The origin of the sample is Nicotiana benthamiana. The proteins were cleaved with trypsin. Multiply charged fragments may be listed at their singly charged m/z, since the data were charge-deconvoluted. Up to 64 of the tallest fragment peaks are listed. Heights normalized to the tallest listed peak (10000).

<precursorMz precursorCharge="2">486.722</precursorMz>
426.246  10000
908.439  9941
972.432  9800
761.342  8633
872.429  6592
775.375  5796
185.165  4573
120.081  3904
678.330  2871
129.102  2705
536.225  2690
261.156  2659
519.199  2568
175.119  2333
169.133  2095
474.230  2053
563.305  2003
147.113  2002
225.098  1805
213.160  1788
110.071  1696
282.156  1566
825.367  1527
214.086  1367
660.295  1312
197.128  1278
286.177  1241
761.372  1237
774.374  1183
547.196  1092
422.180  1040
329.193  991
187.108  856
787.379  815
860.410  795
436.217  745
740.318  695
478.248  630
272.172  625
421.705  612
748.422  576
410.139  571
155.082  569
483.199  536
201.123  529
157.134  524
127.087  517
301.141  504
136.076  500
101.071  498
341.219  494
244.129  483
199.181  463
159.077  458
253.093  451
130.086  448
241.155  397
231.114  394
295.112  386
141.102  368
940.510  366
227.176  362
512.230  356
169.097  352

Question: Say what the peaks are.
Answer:
ion	m/z
y(1)	175.12
y(3)	329.19
y(4)	426.25
y(5)	563.31
y(5)^2	282.16
y(6)	678.33
y(7)	825.37
b(2)	295.11
b(3)	410.14
b(4)	547.20
y(7)-CH4SO	761.37
b(2)-CH4SO	231.11
b(4)-CH4SO	483.20
a(4)	519.20
parent	972.43
immonium H	110.07
immonium F	120.08

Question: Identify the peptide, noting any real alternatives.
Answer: {"FM[+15.9949]DHPPGR": 0.99}

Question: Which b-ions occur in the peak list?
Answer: b2, b3 and b4.